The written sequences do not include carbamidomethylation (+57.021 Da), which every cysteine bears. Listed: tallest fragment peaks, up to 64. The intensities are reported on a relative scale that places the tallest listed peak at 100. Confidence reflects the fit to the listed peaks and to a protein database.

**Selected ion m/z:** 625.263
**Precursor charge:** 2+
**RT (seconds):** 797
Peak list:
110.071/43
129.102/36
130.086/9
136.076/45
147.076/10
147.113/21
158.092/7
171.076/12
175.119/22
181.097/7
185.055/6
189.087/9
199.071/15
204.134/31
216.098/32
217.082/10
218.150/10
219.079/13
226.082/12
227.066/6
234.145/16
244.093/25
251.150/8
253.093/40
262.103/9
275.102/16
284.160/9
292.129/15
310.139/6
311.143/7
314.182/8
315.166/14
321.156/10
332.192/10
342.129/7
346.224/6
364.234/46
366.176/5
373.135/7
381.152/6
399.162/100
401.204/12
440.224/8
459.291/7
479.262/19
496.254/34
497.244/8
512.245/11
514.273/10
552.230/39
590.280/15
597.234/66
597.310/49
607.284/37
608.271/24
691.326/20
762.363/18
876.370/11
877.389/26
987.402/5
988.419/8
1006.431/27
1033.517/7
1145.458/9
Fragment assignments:
* 147.113 = y_1 +K
* 218.150 = y_2 +A
* 590.280 = y_5 +NEE
* 691.326 = y_6 +T
* 762.363 = y_7 +A
* 877.389 = y_8 +D
* 1006.431 = y_9 +E
* 244.093 = b_2 +NE
* 373.135 = b_3 +E
* 129.102 = y_1-H2O
* 130.086 = y_1-NH3
* 988.419 = y_9-H2O
* 226.082 = b_2-H2O
* 227.066 = b_2-NH3
* 216.098 = a_2
Peptide matches:
1. NEEDATNEEAK: 99%
Chemical formula: C48H76N14O25
Calculated monoisotopic mass: 1248.5106 Da
Matched intensity: 23%
Cleavages seen: 7 of 10
Measured neutral mass: 1248.511 Da
Cleavage: one end was not made by the enzyme
Order not fixed by the main ion series: N1-E2, N7-E9

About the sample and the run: The sample was obtained from Bos taurus. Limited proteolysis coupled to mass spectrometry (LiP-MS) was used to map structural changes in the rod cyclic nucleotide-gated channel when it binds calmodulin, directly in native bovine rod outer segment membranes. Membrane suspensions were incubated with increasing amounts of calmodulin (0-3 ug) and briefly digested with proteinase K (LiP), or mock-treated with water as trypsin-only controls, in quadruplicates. The sample: material: rod outer segment membranes. Digestion was done with trypsin. Acquisition details: instrument Orbitrap Exploris 480, fragmentation HCD.